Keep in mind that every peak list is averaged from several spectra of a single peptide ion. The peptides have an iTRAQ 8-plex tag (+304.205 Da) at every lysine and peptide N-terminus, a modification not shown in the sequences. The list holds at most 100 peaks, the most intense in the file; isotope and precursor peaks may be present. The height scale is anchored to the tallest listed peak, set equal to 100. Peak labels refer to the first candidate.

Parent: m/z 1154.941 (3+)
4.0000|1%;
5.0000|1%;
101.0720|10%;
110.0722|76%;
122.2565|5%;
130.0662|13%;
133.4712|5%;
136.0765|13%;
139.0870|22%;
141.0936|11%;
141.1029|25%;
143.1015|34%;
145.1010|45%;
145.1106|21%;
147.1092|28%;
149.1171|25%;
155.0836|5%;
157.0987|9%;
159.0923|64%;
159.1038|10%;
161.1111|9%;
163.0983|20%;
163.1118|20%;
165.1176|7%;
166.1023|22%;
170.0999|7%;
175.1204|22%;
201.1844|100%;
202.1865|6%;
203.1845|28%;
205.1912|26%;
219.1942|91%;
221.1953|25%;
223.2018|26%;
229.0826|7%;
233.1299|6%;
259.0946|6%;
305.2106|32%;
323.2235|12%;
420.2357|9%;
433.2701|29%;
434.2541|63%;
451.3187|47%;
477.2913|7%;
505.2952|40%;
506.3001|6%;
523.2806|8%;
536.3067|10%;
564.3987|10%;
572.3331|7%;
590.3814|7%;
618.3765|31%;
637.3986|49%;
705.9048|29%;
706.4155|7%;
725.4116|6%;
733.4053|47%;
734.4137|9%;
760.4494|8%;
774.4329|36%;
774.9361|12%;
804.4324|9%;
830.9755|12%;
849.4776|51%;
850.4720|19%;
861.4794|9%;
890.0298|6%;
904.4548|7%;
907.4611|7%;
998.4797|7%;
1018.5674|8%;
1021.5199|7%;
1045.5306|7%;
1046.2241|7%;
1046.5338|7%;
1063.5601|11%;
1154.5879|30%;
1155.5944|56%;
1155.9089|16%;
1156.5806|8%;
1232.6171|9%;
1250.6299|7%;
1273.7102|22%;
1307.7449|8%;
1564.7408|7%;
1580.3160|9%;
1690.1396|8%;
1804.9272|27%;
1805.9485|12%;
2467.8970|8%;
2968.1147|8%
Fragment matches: y1 +K (451.32), y2 +W (637.40), y4 +PD (849.48), b1 +E (434.25), b2 +A (505.30), b3 +I (618.38), b4 +D (733.41), b8 (1063.56), y3-H2O (734.41), a3 (590.38), Imm-Q (101.07), Imm-W (159.09), tag ion (305.21), b2 13C (506.30), y4 13C (850.47)
Sequence: EAIDAGTTWWEGDLFQGKPDWK
Reliability: likely, 80%
Could also be: EAIN(deam)AGTTWWEGDLFQGKPDWK, long shot, 10%

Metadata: The sample was obtained from Escherichia coli. How were the ions fragmented? By HCD.